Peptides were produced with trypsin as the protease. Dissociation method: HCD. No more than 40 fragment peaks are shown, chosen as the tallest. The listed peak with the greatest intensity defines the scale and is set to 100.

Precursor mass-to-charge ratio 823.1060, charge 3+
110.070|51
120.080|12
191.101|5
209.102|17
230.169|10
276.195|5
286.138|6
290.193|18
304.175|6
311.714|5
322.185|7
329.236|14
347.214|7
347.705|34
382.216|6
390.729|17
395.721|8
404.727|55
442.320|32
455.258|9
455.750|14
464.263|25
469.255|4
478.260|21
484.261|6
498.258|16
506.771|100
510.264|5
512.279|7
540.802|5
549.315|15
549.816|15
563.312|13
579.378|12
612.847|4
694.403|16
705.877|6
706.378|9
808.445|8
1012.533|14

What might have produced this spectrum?
(+229.16)-VIHDNFGIVEGLMTTVHAITA, almost certain, 99%

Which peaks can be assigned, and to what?
Imm-H (110.070), Imm-F (120.080), y(2) (191.101), internal HA (209.102), tag ion (230.169), internal VEG (286.138), b(3)^2+ (290.193), internal HAI (322.185), b(1) (329.236), b(4)^2+ (347.705), b(5)-H2O^2+ (395.721), b(5)^2+ (404.727), b(2) (442.320), b(6)-H2O^2+ (469.255), b(6)^2+ (478.260), b(7)-NH3^2+ (498.258), b(7)^2+ (506.771), y(5) (512.279), b(8)^2+ (563.312), b(3) (579.378), b(9)^2+ (612.847), b(4) (694.403), b(11)^2+ (705.877), b(11)^2+ 13C (706.378), b(5) (808.445), b(7) (1012.533)

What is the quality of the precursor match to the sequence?
Using the theoretical m/z of 823.1121, one obtains an error of -7.4 ppm.